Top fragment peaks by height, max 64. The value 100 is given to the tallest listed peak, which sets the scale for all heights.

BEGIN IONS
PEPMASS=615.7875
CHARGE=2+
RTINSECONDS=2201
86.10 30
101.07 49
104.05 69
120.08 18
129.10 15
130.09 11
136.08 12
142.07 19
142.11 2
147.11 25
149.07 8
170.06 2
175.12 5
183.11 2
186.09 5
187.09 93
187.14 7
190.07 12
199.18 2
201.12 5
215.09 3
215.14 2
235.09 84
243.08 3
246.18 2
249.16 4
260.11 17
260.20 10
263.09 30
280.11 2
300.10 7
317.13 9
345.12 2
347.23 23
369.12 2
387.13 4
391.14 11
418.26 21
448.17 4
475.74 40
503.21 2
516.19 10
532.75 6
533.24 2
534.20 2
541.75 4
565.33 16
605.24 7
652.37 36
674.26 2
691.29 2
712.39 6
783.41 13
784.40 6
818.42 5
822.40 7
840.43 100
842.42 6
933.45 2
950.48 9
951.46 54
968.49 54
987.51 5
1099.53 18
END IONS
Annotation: 147.11 y1, 260.20 y2, 347.23 y3, 418.26 y4, 565.33 y5, 652.37 y6, 783.41 y7, 840.43 y8, 968.49 y9, 1099.53 y10, 263.09 b2, 391.14 b3, 448.17 b4, 129.10 y1-H2O, 130.09 y1-NH3, 950.48 y9-H2O, 951.46 y9-NH3, 475.74 y9-H2O^2, 541.75 y10-NH3^2, 235.09 a2, 183.11 int(SL-H2O), 186.09 int(QG), 201.12 int(SL), 260.11 int(MQ), 317.13 int(MQG), 86.10 Imm-L/I, 101.07 Imm-Q, 104.05 Imm-M, 120.08 Imm-F
Peptide: MMQGMSFASLK
Confidence: very strong
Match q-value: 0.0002
Observed mass: 1229.560 Da

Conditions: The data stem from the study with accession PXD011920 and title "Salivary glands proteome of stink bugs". The sample: material: salivary glands (mature females); extract: soluble protein, trypsin digest. Proteins were subjected to digestion with trypsin. Data acquired on Q Exactive Plus.